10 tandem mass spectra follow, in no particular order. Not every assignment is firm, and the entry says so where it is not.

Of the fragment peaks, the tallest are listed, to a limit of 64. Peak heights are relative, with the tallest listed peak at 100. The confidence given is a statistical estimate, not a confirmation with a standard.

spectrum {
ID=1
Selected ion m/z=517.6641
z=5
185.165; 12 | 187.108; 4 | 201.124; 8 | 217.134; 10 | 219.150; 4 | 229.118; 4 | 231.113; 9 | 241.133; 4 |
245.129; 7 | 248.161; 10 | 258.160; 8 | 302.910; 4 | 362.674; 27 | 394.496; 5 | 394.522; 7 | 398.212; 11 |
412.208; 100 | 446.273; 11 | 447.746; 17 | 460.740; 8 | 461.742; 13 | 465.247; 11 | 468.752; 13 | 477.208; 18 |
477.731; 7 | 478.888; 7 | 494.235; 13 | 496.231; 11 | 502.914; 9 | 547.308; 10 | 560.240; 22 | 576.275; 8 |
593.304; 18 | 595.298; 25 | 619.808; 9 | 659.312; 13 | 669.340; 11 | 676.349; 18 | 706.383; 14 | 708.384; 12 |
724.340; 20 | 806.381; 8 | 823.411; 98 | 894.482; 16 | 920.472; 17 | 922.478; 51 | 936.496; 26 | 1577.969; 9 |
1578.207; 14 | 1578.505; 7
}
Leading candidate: WVNGIHVVEHEGGHLPFEADITK
Confidence in the match: 0.60
Fragment ions:
y2 248.161
y5 547.308
y6 676.349
y7 823.411
y7^2 412.208
y8 920.472
y8^2 460.740
a2 258.160
int. HVVE 465.247

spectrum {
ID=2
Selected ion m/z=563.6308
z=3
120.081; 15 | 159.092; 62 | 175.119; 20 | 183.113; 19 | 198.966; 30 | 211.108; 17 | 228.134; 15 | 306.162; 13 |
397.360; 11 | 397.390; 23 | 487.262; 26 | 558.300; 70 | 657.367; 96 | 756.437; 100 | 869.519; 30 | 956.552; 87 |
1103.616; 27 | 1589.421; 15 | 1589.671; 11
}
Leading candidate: LNGDWFSIVVASD(-18.01)KR
Confidence in the match: 0.50
Other contenders: LNGDWFSIVVAS(-18.01)DKR, probability 0.40
Positional isomers that this scan does not fully resolve.
Fragment ions (first sequence):
y1 175.119
y4 487.262
y5 558.300
y6 657.367
y7 756.437
y8 869.519
y9 956.552
y10 1103.616
b2 228.134
b2-17 211.108
immonium F 120.081
immonium W 159.092

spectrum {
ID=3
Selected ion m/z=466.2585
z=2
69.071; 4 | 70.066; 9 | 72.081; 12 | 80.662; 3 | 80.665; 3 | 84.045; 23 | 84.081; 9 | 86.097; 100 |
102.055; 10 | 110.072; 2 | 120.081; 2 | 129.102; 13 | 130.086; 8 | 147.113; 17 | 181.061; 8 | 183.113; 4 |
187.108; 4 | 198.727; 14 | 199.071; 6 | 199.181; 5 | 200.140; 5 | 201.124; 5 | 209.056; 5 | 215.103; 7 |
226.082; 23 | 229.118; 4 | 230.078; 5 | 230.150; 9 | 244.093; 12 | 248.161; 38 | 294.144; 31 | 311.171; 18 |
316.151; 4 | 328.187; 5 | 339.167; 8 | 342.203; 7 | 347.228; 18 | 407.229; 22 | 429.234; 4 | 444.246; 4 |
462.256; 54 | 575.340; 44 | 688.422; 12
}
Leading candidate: ENIIDVTK
Confidence in the match: 0.99
Fragment ions:
y1 147.113
y2 248.161
y3 347.228
y4 462.256
y5 575.340
y6 688.422
b2 244.093
y1-18 129.102
y1-17 130.086
y2-18 230.150
y4-18 444.246
b2-18 226.082
b3-18 339.167
a1 102.055
int. VT-18 183.113
int. DV-28 187.108
int. VT 201.124
int. DV 215.103
int. ID 229.118
int. DVT 316.151
int. IDV 328.187
int. IID 342.203
int. IDVT 429.234
immonium V 72.081
immonium E-18 84.045
immonium K-17 84.081
immonium L/I 86.097

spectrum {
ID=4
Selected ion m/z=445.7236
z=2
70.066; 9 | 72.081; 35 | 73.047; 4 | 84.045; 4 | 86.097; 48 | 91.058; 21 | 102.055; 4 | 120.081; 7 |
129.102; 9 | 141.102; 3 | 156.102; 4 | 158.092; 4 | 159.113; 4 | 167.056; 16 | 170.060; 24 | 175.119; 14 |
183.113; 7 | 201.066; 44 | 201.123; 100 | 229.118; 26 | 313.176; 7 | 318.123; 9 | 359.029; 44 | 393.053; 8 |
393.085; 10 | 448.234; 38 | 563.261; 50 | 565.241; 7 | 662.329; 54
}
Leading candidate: DLVDLC(+57.02)R
Confidence in the match: 0.98
Fragment ions:
y1 175.119
y3 448.234
y4 563.261
y5 662.329
b2 229.118
y1-17 158.092
y2-17 318.123
a2 201.123
immonium V 72.081
immonium L/I 86.097

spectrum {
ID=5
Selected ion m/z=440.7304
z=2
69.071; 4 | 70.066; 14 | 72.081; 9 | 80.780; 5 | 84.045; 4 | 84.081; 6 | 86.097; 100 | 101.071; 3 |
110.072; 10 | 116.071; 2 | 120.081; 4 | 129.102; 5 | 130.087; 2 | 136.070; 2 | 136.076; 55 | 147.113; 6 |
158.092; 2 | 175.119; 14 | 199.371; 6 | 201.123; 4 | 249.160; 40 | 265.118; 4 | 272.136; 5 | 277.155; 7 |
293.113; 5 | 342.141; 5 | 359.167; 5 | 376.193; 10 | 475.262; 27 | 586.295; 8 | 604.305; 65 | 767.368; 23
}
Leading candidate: IYEVSNR
Confidence in the match: 0.99
Fragment ions:
y1 175.119
y3 376.193
y4 475.262
y5 604.305
y6 767.368
b2 277.155
y1-17 158.092
y2-17 272.136
y3-17 359.167
y5-18 586.295
a2 249.160
int. YE-28 265.118
int. YE 293.113
immonium V 72.081
immonium E-18 84.045
immonium L/I 86.097
immonium Y 136.076

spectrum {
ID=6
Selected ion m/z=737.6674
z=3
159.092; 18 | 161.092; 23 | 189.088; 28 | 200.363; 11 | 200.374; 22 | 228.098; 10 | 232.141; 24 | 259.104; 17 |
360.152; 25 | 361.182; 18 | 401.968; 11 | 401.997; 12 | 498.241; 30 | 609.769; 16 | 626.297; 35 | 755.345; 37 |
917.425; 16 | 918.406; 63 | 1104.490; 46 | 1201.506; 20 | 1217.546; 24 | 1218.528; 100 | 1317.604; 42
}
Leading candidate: STGNIGSNYVNWYQ(+0.98)QHEGR
Confidence in the match: 0.70
Other contenders: STGNIGSNYVNWYQQ(+0.98)HEGR, probability 0.25
Positional isomers that this scan does not fully resolve.
Fragment ions (first sequence):
y2 232.141
y3 361.182
y4 498.241
y5 626.297
y6 755.345
y7 918.406
y8 1104.490
y9 1218.528
y9^2 609.769
y10 1317.604
b2 189.088
b4 360.152
y9-17 1201.506
y15-18^2 917.425
b3-18 228.098
a2 161.092
int. GSN 259.104
immonium W 159.092

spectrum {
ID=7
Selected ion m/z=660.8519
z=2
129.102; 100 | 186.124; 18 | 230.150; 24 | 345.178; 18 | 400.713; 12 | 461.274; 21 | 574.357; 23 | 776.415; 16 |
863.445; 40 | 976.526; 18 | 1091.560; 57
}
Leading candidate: TKDLSSDIK(+57.02)EK
Confidence in the match: 0.40
Other contenders: TKDLSSDIKE(+57.02)K, probability 0.30
Positional isomers that this scan does not fully resolve.
Fragment ions (first sequence):
y3 461.274
y4 574.357
y6 776.415
y7 863.445
y8 976.526
y9 1091.560
b2 230.150
b3 345.178
y1-18 129.102

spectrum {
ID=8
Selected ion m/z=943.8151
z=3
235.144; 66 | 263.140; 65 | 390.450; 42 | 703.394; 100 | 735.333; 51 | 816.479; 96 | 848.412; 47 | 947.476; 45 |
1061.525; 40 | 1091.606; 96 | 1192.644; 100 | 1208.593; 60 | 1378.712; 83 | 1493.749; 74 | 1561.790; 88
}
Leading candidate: YVMFH(+57.02)LVNFKDGETFQLMNLLGR
Confidence in the match: 0.55
Other contenders: YVM(+57.02)FHLVNFKDGETFQLMNLLGR, probability 0.15
Positional isomers that this scan does not fully resolve.
Fragment ions (first sequence):
y6 703.394
y7 816.479
y9 1091.606
y10 1192.644
y12 1378.712
y13 1493.749
b2 263.140
b5 735.333
b6 848.412
b7 947.476
b8 1061.525
b9 1208.593
a2 235.144

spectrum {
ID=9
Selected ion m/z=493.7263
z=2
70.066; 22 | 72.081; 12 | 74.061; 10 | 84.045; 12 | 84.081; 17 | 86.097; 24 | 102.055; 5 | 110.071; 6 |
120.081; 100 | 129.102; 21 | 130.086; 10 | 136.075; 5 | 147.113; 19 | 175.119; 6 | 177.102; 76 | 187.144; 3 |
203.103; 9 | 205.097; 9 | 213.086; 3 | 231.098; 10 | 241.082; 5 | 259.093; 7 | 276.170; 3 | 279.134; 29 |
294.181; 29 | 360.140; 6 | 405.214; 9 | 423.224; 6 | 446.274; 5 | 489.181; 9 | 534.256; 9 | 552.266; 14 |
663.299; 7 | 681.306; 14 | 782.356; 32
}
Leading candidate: GFTEEEFK
Confidence in the match: 0.99
Fragment ions:
y1 147.113
y2 294.181
y3 423.224
y4 552.266
y5 681.306
y6 782.356
b2 205.097
y1-18 129.102
y1-17 130.086
y2-18 276.170
y3-18 405.214
y4-18 534.256
y5-18 663.299
a2 177.102
int. TE-28 203.103
int. TE-18 213.086
int. TE 231.098
int. EE-18 241.082
int. EE 259.093
int. TEE 360.140
int. TEEE 489.181
immonium T 74.061
immonium E-18 84.045
immonium K-17 84.081
immonium E 102.055
immonium F 120.081

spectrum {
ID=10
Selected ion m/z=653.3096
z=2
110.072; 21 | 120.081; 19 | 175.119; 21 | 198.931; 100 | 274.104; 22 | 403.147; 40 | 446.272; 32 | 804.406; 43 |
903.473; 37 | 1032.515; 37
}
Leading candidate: SDAENPKYEPR
Confidence in the match: 0.65
Fragment ions:
y1 175.119
y7 903.473
y8 1032.515
b3 274.104
b4 403.147

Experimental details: Material from Rattus norvegicus was analysed. Digestion of the proteins employed trypsin.